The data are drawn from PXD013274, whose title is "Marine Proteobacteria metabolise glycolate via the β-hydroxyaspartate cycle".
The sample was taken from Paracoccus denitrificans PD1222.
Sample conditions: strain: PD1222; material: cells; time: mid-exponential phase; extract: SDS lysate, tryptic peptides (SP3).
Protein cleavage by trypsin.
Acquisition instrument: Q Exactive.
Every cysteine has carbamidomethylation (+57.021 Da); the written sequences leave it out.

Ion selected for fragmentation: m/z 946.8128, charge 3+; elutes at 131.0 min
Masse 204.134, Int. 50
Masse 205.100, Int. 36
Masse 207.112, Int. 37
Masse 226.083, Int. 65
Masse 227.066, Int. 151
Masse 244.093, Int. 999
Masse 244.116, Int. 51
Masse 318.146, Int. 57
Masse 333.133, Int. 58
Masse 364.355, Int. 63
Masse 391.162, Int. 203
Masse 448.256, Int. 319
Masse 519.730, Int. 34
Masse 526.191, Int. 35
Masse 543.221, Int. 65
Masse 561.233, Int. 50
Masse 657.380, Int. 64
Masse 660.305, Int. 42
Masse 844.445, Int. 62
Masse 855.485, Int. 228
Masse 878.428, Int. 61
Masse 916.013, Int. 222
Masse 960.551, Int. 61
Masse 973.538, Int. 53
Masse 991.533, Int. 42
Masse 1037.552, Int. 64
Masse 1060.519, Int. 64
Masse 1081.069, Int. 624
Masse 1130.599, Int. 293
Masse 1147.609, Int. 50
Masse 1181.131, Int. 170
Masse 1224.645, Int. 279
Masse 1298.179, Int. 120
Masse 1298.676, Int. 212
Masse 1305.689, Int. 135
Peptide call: DQFSTVSQDAALFDETLRENILLGR, high, 90%
Elemental formula: C123H196N34O43
Precursor mass error: -1.0 ppm
Intensity explained: 71%
Neutral mass: 2837.417 Da
Annotation:
657.38 y_11^2
916.01 y_16^2
973.54 y_17^2
1037.55 y_18^2
1081.07 y_19^2
1130.60 y_20^2
1181.13 y_21^2
1224.65 y_22^2
1298.18 y_23^2
244.09 b_2
391.16 b_3
226.08 b_2-H2O
227.07 b_2-NH3
561.23 b_5-H2O
660.31 b_6-H2O
1298.68 y_23^2 isotope